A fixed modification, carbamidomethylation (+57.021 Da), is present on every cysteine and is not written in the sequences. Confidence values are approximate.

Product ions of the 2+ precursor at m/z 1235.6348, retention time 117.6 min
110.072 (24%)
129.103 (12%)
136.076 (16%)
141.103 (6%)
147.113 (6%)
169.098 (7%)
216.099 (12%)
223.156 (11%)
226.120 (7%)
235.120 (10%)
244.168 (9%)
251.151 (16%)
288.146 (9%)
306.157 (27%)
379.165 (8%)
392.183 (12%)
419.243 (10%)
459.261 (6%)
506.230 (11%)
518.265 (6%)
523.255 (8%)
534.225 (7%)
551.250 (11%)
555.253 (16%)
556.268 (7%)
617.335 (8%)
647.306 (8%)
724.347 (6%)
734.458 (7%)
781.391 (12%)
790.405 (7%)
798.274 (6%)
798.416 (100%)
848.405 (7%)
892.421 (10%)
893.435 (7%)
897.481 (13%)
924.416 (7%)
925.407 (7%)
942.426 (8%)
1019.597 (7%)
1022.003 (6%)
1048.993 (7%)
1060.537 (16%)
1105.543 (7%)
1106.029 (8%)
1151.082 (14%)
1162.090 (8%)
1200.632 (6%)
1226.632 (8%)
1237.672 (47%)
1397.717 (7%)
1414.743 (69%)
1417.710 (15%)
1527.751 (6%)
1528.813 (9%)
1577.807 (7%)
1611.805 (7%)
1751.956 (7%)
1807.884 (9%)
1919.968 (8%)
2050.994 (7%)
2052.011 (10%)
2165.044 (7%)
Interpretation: ATTNYIDYLPASVYVPQNSQPK selected as M+1
How sure: high, 90%
Mods: none; Formula: C112H169N27O36; Backbone bonds with an ion: 9 of 21; Precursor neutral mass: 2469.255 Da (M+1 peak)
Fragment assignments: [(129.10, "y1-H2O"), (136.08, "imm(Y)"), (147.11, "y1"), (244.17, "y2"), (379.17, "internal TNY"), (392.18, "internal YID"), (459.26, "y4"), (506.23, "internal NYID"), (518.27, "internal PASVY"), (523.26, "a5"), (534.23, "b5-NH3"), (551.25, "b5"), (555.25, "internal YIDY"), (617.34, "internal PASVYV"), (647.31, "b6-NH3"), (781.39, "y7-NH3"), (798.42, "y7"), (897.48, "y8"), (924.42, "b8-H2O"), (925.41, "b8-NH3"), (942.43, "b8"), (1060.54, "y9"), (1397.72, "y13-NH3"), (1414.74, "y13")]

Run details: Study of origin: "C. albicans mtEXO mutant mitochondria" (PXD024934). The sample analysed here came from Candida albicans. Conditions of this sample: material: isolated mitochondria; extract: FASP trypsin digest. The digesting enzyme was trypsin. Instrument used: LTQ Orbitrap Elite. Fragmentation used: HCD.